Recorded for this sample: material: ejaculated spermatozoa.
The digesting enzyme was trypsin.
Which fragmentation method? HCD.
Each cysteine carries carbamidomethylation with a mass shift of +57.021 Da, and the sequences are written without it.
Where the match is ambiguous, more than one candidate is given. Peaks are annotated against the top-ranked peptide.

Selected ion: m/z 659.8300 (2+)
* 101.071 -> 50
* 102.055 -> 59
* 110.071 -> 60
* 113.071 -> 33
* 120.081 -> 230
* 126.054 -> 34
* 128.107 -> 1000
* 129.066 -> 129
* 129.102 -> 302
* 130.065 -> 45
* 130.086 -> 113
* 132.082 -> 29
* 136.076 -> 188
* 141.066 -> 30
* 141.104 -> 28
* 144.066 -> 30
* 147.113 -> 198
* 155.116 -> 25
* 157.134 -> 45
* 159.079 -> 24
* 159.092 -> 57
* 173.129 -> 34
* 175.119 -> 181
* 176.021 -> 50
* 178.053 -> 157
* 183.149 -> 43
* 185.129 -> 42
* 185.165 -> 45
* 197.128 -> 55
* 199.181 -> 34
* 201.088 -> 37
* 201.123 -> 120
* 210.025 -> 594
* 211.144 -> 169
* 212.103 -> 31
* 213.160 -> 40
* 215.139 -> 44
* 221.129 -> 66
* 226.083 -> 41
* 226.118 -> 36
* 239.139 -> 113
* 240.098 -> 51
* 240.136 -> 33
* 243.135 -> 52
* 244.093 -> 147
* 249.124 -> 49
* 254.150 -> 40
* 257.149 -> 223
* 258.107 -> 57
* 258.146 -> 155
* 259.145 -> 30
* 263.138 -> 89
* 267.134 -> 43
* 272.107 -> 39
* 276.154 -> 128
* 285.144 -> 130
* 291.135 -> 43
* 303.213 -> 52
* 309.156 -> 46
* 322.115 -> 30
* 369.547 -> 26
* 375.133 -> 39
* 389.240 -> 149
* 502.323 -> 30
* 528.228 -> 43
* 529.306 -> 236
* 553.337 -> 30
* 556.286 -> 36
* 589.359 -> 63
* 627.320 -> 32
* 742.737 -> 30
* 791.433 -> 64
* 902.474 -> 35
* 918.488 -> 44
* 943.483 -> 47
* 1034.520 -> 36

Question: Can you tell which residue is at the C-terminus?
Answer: K, lysine.

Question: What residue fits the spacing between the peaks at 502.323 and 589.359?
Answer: Gap of 87.036 observed, consistent with residue mass 87.032 for serine (S).

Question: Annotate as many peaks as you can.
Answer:
147.113: y1 +K
276.154: y2 +E
389.240: y3 +L
502.323: y4 +I
589.359: y5 +S
791.433: y7 +MA
1034.520: y9 +NE
285.144: b2 +(ac)-LE
528.228: b4 +NE
129.102: y1-H2O
130.086: y1-NH3
258.146: y2-H2O
902.474: y8-H2O
267.134: b2-H2O
128.107: a1
257.149: a2
375.133: NEM internal
102.055: imm E

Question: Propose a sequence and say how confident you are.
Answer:
* (ac)-LENEMASILEK: 99%

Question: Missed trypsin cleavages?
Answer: None.